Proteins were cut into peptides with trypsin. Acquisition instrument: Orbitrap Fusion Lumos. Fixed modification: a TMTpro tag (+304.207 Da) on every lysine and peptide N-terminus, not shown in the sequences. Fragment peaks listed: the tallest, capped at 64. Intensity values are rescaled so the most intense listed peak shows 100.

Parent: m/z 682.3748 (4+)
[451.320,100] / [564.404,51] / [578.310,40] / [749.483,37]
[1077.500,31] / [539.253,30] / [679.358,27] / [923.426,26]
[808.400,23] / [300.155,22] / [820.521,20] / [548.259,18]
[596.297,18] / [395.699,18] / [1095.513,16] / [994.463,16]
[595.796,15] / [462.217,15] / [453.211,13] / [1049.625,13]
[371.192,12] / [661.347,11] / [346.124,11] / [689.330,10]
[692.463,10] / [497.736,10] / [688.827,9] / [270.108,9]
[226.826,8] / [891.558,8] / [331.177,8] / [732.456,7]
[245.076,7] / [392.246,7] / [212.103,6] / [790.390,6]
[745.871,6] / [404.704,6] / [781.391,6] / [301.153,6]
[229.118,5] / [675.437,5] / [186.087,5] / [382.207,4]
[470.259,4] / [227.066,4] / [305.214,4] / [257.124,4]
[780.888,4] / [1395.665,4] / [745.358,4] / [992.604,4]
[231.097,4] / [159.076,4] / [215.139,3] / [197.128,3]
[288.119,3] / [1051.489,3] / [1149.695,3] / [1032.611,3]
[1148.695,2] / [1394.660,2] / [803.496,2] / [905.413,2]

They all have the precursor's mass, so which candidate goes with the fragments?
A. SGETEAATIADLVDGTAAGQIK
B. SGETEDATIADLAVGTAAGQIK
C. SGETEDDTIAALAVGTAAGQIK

Candidate B.

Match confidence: near certain, 99%
Fragment matches: 159.076 [internal GT], 186.087 [internal GQ], 197.128 [internal TI-H2O], 215.139 [internal TI], 227.066 [internal ED-H2O], 229.118 [internal DL], 231.097 [internal ET], 245.076 [internal ED], 257.124 [internal AGQ], 270.108 [internal GET-H2O], 288.119 [internal GET], 300.155 [internal IAD], 305.214 [tag ion], 346.124 [internal TED], 371.192 [internal ADLA], 392.246 [b1+], 451.320 [y1+], 564.404 [y2+], 578.310 [b3+], 661.347 [b4-H2O+], 675.437 [y3-NH3+], 679.358 [b4+], 692.463 [y3+], 732.456 [y4-NH3+], 749.483 [y4+], 790.390 [b5-H2O+], 803.496 [y5-NH3+], 808.400 [b5+], 820.521 [y5+], 891.558 [y6+], 905.413 [b6-H2O+], 923.426 [b6+], 992.604 [y7+], 994.463 [b7+], 1049.625 [y8+], 1077.500 [b8-H2O+], 1095.513 [b8+], 1148.695 [y9+], 1149.695 [y9+ isotope], 1394.660 [b11+]